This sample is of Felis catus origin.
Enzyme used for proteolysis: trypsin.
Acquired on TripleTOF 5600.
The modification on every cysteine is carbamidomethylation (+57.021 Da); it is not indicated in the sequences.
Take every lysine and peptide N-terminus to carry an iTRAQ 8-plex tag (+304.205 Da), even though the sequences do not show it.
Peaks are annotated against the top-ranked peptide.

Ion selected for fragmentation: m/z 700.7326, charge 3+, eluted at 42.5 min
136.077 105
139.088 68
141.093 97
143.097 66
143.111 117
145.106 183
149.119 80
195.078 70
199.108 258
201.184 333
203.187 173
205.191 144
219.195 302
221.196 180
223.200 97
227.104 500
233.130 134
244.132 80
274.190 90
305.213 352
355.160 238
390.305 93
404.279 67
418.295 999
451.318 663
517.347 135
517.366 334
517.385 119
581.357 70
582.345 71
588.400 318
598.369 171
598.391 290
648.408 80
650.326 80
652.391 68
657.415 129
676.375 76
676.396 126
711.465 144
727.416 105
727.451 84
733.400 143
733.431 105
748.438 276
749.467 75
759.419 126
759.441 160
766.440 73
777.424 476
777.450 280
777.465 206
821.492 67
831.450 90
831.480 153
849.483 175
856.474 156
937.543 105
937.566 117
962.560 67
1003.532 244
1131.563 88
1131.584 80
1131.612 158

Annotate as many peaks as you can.
- tag ion, 305.21
- a1, 390.31
- b1, 418.30
- y1, 451.32
- b2, 517.37
- y2-NH3, 581.36
- b3, 588.40
- y2, 598.39
- y3, 711.47
- b4, 748.44
- b5-H2O, 831.48
- b5, 849.48
- y5, 937.57
- b6, 962.56

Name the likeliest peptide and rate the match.
IVACTLSNPELFK
Posterior probability: 99%